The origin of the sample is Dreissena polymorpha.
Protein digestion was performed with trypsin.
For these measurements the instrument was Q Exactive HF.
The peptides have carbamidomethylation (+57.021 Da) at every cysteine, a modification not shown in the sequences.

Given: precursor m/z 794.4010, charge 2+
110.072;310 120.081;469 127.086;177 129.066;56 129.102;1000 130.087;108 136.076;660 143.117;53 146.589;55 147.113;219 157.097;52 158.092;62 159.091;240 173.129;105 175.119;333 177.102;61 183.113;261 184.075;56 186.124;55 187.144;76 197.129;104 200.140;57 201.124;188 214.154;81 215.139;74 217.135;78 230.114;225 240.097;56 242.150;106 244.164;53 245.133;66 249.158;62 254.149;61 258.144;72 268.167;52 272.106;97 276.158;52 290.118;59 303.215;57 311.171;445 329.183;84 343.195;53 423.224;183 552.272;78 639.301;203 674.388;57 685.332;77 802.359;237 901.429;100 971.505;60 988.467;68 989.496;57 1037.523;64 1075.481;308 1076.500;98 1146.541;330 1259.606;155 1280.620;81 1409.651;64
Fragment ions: 147.11 [y1], 276.16 [y2], 423.22 [y3], 552.27 [y4], 639.30 [y5], 802.36 [y6], 901.43 [y7], 988.47 [y8], 1075.48 [y9], 1146.54 [y10], 1259.61 [y11], 201.12 [b2], 329.18 [b3], 129.10 [y1-H2O], 130.09 [y1-NH3], 258.14 [y2-H2O], 685.33 [y12-H2O²⁺], 183.11 [b2-H2O], 311.17 [b3-H2O], 173.13 [a2], 214.15 [int. QL-CO], 230.11 [int. TQ], 242.15 [int. QL], 120.08 [imm. F], 136.08 [imm. Y]
Best match: VTQLASSVYSEFEK (prob. 99%)
Elemental formula: C71H110N16O25
Protein match: RH1 domain-containing protein (DPMN_107133, A0A9D4K6K6)
Species: Dreissena polymorpha
Measured neutral mass: 1586.787 Da
Probably co-isolated: GTMIILTIKEDQAEYLEEKR, 3+, precursor 794.09. Ions: 175.12 [y1], 290.12 [b3], 303.22 [y2], 674.39 [y5], 1037.52 [y8], 1280.62 [y10], 1409.65 [y11]